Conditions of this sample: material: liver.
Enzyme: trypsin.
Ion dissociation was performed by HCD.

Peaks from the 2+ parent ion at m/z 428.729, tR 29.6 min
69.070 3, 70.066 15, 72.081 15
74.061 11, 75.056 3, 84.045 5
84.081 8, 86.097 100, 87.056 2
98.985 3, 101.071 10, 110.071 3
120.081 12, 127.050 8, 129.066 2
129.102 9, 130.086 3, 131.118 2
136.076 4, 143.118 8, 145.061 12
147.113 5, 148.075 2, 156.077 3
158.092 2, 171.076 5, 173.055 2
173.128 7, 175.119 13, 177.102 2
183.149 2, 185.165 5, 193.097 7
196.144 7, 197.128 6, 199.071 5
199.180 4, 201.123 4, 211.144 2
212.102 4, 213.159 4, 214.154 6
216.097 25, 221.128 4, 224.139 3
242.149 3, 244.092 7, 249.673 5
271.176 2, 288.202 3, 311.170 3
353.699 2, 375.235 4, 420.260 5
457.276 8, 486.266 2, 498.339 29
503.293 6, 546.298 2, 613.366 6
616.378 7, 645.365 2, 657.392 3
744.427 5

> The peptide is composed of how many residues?
7 residues.

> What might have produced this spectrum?
1. [Carbamidomethyl]-DADPILR	probable

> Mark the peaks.
Imm-P = 70.066, Imm-L/I = 86.097, a1 = 145.061, y1-NH3 = 158.092, b1 = 173.055, y1 = 175.119, int PI-CO = 183.149, int PI = 211.144, a2 = 216.097, b2 = 244.092, y4^2+ = 249.673, y2-NH3 = 271.176, y2 = 288.202, y4 = 498.339, y5 = 613.366

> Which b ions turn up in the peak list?
b1 and b2.

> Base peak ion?
At m/z 86.097: Imm-L/I, corresponding to the immonium ion of leucine or isoleucine.

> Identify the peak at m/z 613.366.
The m/z 613.366 peak is y5, meaning the last 5 residues (DPILR), charge 1+.

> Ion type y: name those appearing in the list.
y1, y2, y4 and y5.